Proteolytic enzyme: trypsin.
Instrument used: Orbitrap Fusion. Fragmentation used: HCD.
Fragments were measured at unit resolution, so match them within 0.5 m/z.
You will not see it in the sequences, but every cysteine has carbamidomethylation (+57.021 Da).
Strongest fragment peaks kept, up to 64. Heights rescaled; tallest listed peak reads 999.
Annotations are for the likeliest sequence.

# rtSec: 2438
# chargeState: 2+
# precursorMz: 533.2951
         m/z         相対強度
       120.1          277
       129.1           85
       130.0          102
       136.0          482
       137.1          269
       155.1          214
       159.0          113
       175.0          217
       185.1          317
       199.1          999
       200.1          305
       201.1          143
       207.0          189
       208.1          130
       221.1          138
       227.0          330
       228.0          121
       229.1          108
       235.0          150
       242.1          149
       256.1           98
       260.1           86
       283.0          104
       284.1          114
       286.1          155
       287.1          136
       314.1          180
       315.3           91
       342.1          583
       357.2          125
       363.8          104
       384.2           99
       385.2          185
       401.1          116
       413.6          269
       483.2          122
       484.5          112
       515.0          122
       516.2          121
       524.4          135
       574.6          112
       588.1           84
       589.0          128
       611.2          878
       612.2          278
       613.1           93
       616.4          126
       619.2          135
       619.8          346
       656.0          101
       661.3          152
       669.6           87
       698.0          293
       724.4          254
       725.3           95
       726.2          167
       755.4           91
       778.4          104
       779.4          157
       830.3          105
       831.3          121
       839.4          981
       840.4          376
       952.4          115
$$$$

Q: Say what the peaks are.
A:
y1+ 185.1
y5+ 611.2
y6+ 724.4
y7+ 839.4
y8+ 952.4
b2+ 227.0
b3+ 342.1
a2+ 199.1
y2+ or a3+ 314.1
precursor-H2O++ 524.4
y5+ isotope 612.2
y6+ isotope 725.3
y7+ isotope 840.4

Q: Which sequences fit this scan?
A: {"LIDLPAEER[Label:13C(6)15N(4)]": 0.99}

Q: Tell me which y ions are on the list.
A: y1, y5, y6, y7 and y8.